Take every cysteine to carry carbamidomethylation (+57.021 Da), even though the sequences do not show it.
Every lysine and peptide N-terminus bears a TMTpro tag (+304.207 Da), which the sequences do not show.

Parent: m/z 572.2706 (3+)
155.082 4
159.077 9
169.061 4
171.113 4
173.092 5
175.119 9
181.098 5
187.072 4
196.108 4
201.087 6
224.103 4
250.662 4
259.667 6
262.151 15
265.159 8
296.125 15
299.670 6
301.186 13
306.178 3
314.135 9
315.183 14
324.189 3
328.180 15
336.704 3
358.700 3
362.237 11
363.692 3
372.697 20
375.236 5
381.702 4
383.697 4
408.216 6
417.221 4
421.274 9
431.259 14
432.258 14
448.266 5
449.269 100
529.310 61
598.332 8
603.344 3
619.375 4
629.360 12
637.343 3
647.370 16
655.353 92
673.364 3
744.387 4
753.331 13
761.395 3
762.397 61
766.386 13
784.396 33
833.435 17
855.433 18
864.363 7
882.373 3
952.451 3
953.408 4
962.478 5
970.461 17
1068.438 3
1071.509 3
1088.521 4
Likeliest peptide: GSPTDAEGS[+79.9663]PGLSR
Match confidence: very strong
Other possibilities: n/a
Chemical formula: C61[13C]7H113N18[15N]2O29P; Calculated mass: 1713.7895 Da; Explained intensity: 82%; Backbone bonds with an ion: 11 of 13; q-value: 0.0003; Residues whose order the peaks leave open: P3-T4, G8-S9
Annotation:
- 155.082: internal PG
- 159.077: internal DA-CO
- 171.113: internal GL
- 173.092: internal AE-CO
- 175.119: y1
- 187.072: internal DA
- 201.087: internal AE
- 262.151: y2
- 265.159: y5^2
- 296.125: internal PTD-H2O
- 299.670: y6-H3PO4^2
- 314.135: internal PTD
- 328.180: y7-H3PO4^2
- 362.237: b1
- 375.236: y3
- 421.274: a2
- 431.259: b2-H2O
- 432.258: y4
- 449.269: b2
- 529.310: y5
- 598.332: y6-H3PO4
- 619.375: a4
- 629.360: b4-H2O
- 647.370: b4
- 655.353: y7-H3PO4
- 744.387: b5-H2O
- 753.331: y7
- 762.397: b5
- 784.396: y8-H3PO4
- 833.435: b6
- 855.433: y9-H3PO4
- 864.363: y8-H2O
- 882.373: y8
- 953.408: y9
- 962.478: b7
- 970.461: y10-H3PO4
- 1068.438: y10
- 1071.509: y11-H3PO4
- 1088.521: b9-H3PO4

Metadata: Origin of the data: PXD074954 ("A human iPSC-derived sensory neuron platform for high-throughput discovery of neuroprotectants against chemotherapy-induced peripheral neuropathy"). The sample is from Homo sapiens. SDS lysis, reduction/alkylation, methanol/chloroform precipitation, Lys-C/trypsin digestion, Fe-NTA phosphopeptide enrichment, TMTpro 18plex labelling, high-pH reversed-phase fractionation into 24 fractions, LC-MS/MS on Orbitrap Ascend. Conditions of this sample: run type: fraction series; extract: Fe-NTA phosphopeptide enrichment; fraction: 7. Peptides were produced with trypsin as the protease. The spectra come from Orbitrap Ascend, and fragmentation was by HCD.